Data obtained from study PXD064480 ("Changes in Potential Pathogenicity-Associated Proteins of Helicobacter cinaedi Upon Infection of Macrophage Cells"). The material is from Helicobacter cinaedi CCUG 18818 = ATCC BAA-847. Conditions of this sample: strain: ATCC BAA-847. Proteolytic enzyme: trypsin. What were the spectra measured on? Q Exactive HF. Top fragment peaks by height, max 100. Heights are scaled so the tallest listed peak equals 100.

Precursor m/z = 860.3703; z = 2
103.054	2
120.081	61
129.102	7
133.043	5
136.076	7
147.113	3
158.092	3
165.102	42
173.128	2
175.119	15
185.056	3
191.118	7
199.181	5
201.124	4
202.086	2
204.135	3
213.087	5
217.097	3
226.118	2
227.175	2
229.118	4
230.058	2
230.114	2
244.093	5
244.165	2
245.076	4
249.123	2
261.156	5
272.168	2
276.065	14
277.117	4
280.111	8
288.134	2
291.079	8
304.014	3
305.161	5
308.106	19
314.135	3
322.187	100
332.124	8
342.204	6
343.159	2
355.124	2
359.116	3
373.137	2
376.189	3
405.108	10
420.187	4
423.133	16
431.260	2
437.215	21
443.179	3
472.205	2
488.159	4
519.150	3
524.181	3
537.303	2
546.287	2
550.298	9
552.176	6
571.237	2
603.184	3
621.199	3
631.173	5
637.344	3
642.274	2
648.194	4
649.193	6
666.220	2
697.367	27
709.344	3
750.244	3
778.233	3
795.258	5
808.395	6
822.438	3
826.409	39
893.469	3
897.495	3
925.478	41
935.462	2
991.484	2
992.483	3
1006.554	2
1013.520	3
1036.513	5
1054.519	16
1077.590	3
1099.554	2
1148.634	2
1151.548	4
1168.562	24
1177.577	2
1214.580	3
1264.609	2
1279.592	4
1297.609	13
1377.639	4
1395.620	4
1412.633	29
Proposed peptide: FC(+57.02)DENEVEFIDFR, secure
PTMs: carbamidomethylation on C2 | Bond coverage: 11 of 12 | Source protein: Glutamine synthetase (glnA, A0ABN0BC61) | Protein positions: 30-42 | Taxon: Helicobacter cinaedi | Order taken from the database: F1-C2
Ions assigned:
- imm(F), 120.081
- imm(C(cam)), 133.043
- y1-17, 158.092
- y1, 175.119
- EV-28 internal, 201.124
- EV internal, 229.118
- EN internal, 244.093
- DE internal, 245.076
- EF-28 internal, 249.123
- C(+57.02)D internal, 276.065
- EF internal, 277.117
- a2, 280.111
- y2-17, 305.161
- b2, 308.106
- y2, 322.187
- NEV internal, 343.159
- ENE-18 internal, 355.124
- ENE internal, 373.137
- VEF internal, 376.189
- C(+57.02)DE internal, 405.108
- y3-17, 420.187
- b3, 423.133
- y3, 437.215
- ENEV internal, 472.205
- DENE internal, 488.159
- C(+57.02)DEN internal, 519.150
- a4, 524.181
- y4, 550.298
- b4, 552.176
- b5-17, 649.193
- b5, 666.220
- y5, 697.367
- b6-17, 778.233
- b6, 795.258
- y6-18, 808.395
- y6, 826.409
- y7, 925.478
- y8-18, 1036.513
- y8, 1054.519
- y9, 1168.562
- y10-18, 1279.592
- y10, 1297.609
- y11, 1412.633